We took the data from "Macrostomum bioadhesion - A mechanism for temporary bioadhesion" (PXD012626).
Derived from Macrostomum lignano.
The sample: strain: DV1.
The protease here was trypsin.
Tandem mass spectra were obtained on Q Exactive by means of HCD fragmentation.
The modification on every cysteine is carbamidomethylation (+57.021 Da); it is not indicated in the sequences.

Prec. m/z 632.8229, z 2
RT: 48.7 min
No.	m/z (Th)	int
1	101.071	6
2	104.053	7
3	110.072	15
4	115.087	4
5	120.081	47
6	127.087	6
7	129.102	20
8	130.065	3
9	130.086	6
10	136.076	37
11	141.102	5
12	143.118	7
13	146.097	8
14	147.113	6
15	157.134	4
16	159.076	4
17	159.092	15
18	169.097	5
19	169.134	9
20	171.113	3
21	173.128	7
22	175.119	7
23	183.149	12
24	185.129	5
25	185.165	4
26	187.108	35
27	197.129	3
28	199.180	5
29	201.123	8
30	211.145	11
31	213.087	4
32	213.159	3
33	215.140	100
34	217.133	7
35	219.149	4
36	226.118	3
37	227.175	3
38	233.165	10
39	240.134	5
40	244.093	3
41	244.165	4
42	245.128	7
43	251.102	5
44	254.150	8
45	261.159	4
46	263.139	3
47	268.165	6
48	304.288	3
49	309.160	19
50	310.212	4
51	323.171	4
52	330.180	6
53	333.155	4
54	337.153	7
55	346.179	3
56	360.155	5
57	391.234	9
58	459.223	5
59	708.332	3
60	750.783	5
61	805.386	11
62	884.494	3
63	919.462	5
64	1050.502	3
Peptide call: no reliable match
Measured neutral mass: 1263.631 Da